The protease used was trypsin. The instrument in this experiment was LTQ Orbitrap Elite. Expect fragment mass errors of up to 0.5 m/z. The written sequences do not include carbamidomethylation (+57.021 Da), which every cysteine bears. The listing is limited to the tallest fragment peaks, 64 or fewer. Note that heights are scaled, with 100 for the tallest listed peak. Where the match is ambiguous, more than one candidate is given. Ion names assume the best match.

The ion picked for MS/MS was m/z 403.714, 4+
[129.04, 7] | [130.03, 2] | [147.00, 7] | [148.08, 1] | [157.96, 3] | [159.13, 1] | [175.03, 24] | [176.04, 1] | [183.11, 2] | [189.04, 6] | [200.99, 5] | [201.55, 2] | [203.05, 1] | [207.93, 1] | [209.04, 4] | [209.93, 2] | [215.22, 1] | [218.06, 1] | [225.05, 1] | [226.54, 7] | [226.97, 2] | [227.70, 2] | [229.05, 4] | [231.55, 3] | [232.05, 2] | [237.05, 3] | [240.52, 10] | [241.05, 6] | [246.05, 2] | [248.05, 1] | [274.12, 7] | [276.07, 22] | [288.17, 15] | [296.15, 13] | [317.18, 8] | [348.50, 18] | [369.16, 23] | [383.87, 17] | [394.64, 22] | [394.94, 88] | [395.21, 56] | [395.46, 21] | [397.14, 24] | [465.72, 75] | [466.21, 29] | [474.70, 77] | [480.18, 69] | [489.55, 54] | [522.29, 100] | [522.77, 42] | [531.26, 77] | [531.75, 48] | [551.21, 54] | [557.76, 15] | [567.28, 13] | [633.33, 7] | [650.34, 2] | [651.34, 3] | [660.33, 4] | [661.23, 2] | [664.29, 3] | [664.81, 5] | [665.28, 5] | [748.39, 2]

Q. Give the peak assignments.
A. [(147.00, "y1"), (474.70, "y7++"), (317.18, "y7+++"), (531.26, "y8++"), (567.28, "y9++"), (237.05, "b2"), (480.18, "b4"), (240.52, "b4++"), (551.21, "b5"), (664.29, "b6"), (664.81, "b11++"), (489.55, "b12+++"), (129.04, "y1-H2O"), (557.76, "y9-H2O++"), (209.04, "a2"), (276.07, "b5++ or y4++"), (466.21, "y7-NH3++ or y7-H2O++")]

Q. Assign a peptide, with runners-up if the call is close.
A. HVDQALLREHEHK (98%)

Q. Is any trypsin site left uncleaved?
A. 1, C-terminal to R8.

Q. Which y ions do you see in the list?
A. y1, y7, y8 and y9.